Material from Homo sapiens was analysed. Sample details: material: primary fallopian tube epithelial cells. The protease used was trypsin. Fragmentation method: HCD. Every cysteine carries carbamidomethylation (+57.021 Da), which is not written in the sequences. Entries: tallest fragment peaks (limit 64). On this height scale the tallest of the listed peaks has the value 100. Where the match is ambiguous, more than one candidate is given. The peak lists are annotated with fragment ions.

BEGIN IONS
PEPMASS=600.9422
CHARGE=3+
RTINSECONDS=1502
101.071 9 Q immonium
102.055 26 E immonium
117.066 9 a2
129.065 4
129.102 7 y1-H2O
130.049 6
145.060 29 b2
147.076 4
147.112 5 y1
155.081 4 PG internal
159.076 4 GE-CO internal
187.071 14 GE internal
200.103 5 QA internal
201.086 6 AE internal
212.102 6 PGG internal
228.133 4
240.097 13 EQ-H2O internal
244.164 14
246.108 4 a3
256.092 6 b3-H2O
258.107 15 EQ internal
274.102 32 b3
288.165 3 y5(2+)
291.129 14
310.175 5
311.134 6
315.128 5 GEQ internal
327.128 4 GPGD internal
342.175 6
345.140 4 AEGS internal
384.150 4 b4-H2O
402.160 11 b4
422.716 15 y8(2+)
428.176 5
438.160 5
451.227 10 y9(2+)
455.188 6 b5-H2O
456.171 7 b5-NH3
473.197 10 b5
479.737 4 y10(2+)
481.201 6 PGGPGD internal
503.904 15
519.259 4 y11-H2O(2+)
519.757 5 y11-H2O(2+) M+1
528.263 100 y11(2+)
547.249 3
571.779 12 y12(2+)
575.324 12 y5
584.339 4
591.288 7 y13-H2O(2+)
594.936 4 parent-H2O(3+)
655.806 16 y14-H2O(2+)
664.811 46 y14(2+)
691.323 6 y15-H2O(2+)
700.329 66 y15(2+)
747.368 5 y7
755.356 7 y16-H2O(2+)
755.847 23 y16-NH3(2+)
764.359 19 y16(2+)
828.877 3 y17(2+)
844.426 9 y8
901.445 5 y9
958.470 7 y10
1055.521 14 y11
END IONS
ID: SGEQAEGSPGGPGDSQGRK - very strong, 99%
Mods: none
Error: +0.7 ppm
Backbone bonds with an ion: 12 of 18
Species: Homo sapiens
Observed mass: 1799.805 Da
Order not shown by the fragments: S1-G2, E6-G7, G13-D14, S15-R18